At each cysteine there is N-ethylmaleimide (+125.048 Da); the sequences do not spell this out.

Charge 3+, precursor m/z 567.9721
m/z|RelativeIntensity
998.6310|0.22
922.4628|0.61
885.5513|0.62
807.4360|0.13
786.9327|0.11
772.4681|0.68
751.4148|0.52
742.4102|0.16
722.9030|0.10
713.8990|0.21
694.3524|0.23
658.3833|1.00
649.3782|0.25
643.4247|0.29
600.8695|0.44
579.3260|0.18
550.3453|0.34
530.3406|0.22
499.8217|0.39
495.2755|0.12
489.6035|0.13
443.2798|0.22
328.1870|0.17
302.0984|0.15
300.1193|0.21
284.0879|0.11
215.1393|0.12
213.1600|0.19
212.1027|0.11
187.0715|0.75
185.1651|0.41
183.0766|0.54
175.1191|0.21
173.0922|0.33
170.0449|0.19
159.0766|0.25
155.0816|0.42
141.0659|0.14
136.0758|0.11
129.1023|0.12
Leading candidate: EAGEDTTLIELNKLR - 99%
Modified residues: none
Monoisotopic mass: 1700.8945 Da
Bond coverage: 12 of 14
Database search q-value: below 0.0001
From protein: Endoplasmic reticulum transmembrane protein (Dmel\CG13887, Q9W0M4)
Residues: 159-173
Protein's organism: Drosophila melanogaster
Stretches of unproven order: N12-L14
Labelled peaks: int GE-CO = 159.0766 | a2 = 173.0922 | y1 = 175.1191 | b2-H2O = 183.0766 | int GE = 187.0715 | int TL = 215.1393 | int GED-H2O = 284.0879 | int GED = 302.0984 | y7²⁺ = 443.2798 | y8²⁺ = 499.8217 | y4 = 530.3406 | y9²⁺ = 550.3453 | y10²⁺ = 600.8695 | y5 = 643.4247 | y11-H2O²⁺ = 649.3782 | y11²⁺ = 658.3833 | y12-H2O²⁺ = 713.8990 | y12²⁺ = 722.9030 | y13-H2O²⁺ = 742.4102 | y13²⁺ = 751.4148 | y6 = 772.4681 | y14²⁺ = 786.9327 | y7 = 885.5513 | y8 = 998.6310

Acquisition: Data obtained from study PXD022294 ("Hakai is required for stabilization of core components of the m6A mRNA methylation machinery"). The origin of the sample is Drosophila melanogaster. The sample: strain: S2R+; material: cells; genotype: control knockdown (lacZ dsRNA). The peptides come from proteins digested with trypsin. Spectra from Q Exactive Plus, fragmentation method HCD.